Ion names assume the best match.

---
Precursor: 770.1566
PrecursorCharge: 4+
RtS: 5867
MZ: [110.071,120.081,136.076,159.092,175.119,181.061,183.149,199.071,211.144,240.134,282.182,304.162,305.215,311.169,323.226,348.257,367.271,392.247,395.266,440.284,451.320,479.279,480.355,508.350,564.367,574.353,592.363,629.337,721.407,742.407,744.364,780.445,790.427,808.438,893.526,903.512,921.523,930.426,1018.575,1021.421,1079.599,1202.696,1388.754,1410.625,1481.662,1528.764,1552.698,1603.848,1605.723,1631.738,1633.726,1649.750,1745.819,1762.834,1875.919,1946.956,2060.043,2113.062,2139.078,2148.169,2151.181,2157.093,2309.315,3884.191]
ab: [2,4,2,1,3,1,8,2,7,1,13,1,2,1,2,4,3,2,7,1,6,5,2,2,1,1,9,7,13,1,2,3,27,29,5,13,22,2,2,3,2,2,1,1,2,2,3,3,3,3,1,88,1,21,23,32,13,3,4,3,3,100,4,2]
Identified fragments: none
Candidate: unidentified

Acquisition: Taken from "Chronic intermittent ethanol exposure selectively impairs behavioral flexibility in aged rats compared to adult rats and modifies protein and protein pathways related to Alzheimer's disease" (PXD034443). The sample derives from Rattus norvegicus. Cleavage enzyme: trypsin. Measured on Q Exactive HF.